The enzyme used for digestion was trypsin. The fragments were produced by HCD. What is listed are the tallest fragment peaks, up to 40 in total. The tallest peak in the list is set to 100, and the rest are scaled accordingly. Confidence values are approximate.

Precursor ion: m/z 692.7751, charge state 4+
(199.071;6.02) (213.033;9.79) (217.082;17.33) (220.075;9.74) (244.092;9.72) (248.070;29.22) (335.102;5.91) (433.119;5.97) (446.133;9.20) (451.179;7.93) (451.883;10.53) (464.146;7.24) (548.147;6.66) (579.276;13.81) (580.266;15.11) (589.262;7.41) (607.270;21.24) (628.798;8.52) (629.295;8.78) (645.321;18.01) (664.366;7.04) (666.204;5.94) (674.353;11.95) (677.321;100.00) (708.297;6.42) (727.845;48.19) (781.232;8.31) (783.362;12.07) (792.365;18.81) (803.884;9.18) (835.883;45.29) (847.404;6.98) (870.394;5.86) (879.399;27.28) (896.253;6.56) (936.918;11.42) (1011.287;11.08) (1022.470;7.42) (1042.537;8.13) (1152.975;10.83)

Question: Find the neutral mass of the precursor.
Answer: 2767.071 Da, obtained as 4 × (m/z − 1.00728).

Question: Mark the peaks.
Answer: 199.071 [internal SE-H2O], 217.082 [internal SE], 220.075 [a2], 248.070 [b2], 335.102 [b3], 433.119 [internal SDDD], 446.133 [b4-H2O], 451.883 [y10+++], 464.146 [b4], 580.266 [y8++], 628.798 [y9++], 629.295 [y9++ isotope], 645.321 [y10-CH4SO++], 666.204 [b6], 677.321 [y10++], 708.297 [y5], 727.845 [y11++], 781.232 [b7], 783.362 [y12-H2O++], 792.365 [y12++], 803.884 [y13-CH4SO++], 835.883 [y13++], 847.404 [y14-CH4SO++], 870.394 [y14-H2O++], 879.399 [y14++], 896.253 [b8], 936.918 [y15++], 1011.287 [b9], 1022.470 [y7], 1152.975 [y19++]

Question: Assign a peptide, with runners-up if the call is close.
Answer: SC[+57.0215]SESDDDDSSETPPHWKEEM[+15.9949]QR (prob. 99%)

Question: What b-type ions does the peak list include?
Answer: b2, b3, b4, b6, b7, b8 and b9.

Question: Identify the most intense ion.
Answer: The identity of the m/z 677.321 peak is y10++: the last 10 residues (PPHWKEEMQR), charge 2+.

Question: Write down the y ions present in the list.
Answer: y5, y7, y8, y9, y10, y11, y12, y13, y14, y15 and y19.

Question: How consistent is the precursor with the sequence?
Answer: Expected m/z 692.7725; deviation +3.7 ppm.